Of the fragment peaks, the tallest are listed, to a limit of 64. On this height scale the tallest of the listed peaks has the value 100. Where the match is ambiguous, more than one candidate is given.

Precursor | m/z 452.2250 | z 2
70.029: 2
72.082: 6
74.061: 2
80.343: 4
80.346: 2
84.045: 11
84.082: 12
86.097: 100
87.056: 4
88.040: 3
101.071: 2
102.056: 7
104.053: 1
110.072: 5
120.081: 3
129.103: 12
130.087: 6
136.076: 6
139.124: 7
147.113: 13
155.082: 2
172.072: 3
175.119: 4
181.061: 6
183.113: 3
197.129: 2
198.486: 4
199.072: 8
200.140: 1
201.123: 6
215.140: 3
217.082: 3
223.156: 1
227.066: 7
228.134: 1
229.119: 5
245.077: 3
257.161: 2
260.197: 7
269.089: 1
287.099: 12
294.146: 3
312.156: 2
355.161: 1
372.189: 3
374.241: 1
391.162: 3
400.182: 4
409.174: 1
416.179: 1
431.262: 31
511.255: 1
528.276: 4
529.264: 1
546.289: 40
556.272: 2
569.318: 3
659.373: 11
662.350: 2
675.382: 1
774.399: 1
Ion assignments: 84.045 E-H2O immonium, 84.082 K-NH3 immonium, 86.097 L/I immonium, 87.056 N immonium, 88.040 D immonium, 102.056 a1, 129.103 y1-H2O, 130.087 y1-NH3, 147.113 y1, 172.072 int GN, 200.140 int NI-CO, 201.123 int DL-CO, 217.082 a2, 227.066 b2-H2O, 228.134 int NI, 229.119 int DL, 245.077 b2, 260.197 y2, 287.099 int DGN, 374.241 y3, 400.182 int LDGN, 431.262 y4, 528.276 y5-H2O, 529.264 y5-NH3, 546.289 y5, 659.373 y6, 774.399 y7
Best candidate: EDLDGNIK
Conf.: almost certain
PTMs: none | Calculated mass: 902.4345 Da | Mass error: +1.0 ppm | Intensity explained: 76% | Cleavages seen: 7 of 7

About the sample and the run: The sample is from Schistosoma mansoni. Recorded for this sample: material: esophageal fragment; time: adult, 45 days after mouse infection. The digest was prepared with trypsin.